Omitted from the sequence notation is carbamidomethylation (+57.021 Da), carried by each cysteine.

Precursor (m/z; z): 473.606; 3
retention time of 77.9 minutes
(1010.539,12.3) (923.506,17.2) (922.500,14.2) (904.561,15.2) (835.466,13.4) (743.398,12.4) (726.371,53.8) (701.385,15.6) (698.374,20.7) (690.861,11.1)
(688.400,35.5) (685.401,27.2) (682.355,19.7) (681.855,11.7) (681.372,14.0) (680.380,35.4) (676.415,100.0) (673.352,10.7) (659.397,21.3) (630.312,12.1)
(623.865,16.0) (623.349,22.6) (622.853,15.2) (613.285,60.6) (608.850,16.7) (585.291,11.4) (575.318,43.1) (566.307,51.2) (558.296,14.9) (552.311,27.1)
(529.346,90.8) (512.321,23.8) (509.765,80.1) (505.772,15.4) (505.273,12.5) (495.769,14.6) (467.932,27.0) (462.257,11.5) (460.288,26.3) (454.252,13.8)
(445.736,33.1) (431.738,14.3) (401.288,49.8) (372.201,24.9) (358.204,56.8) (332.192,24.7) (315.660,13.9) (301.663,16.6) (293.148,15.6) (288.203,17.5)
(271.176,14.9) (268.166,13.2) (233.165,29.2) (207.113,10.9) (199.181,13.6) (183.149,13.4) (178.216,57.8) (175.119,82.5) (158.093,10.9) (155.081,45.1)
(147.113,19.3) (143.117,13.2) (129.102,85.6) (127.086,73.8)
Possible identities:
1) RRD(-h2o)GYLFQLLR (prob. 85%)
Mods: dehydration on D3
Theoretical neutral mass: 1417.7943 Da
Intensity explained: 44%
Bond coverage: 6 of 10
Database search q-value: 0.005
Neutral mass: 1417.796 Da
Explained peaks: y5 (676.415), y4 (529.346), y1 (175.119), b8(2+) (509.765), b5-17 (613.285), b6-17 (726.371), b9(2+) (566.307), y3 (401.288), b7(2+) (445.736), parent-17(3+) (467.932), b6(2+) (372.201), y4-17 (512.321), b10(2+) iso1 (623.349), y2 (288.203), b10(2+) (622.853), y2-17 (271.176), b5(2+) (315.660), b6 (743.398), b5 (630.312), y1-17 (158.093)

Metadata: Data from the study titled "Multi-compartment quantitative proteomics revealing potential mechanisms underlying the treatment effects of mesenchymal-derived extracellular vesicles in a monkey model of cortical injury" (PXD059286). The sample under study is from Macaca mulatta. Sample details: material: depleted plasma; health: cortical injury of primary motor cortex; time: 14 days after injury (before second infusion). The peptides result from digestion with trypsin. How were the spectra acquired? On Orbitrap Fusion Lumos, using HCD.